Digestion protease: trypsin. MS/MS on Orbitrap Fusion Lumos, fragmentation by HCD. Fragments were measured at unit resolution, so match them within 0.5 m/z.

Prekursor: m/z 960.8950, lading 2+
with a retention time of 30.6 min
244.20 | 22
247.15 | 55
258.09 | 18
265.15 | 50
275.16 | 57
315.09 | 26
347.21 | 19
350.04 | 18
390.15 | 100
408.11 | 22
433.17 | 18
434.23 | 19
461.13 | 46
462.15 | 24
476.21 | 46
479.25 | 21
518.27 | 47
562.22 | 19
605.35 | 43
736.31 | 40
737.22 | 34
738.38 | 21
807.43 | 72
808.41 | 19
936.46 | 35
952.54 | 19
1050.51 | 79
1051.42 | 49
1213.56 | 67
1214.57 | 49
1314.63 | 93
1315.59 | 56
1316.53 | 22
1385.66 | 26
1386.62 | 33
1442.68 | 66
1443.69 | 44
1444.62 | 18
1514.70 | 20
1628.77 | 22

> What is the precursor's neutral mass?
1919.775 Da [(m/z − 1.00728) × 2].

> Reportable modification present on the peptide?
No modification to report.

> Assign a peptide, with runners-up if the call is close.
EYDAGATYNEAMEEAEK, probability 99%

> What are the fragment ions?
a2 = 265.15 | b2-H2O = 275.16 | y3 = 347.21 | b3-H2O = 390.15 | b3 = 408.11 | b4-H2O = 461.13 | y4 = 476.21 | b4 = 479.25 | b5-H2O = 518.27 | y5 = 605.35 | y6 = 736.31 | y7 = 807.43 | y7 iso1 = 808.41 | y8 = 936.46 | y9 = 1050.51 | y9 iso1 = 1051.42 | y10 = 1213.56 | y10 iso1 = 1214.57 | y11 = 1314.63 | y11 iso1 = 1315.59 | y12 = 1385.66 | y13 = 1442.68 | y13 iso1 = 1443.69 | y15 = 1628.77

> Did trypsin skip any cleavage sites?
It has none.

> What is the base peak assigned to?
At m/z 390.15: b3-H2O, corresponding to the first 3 residues (EYD), charge 1+ after loss of water.

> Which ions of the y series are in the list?
y3, y4, y5, y6, y7, y8, y9, y10, y11, y12, y13 and y15.

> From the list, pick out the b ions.
b3 and b4.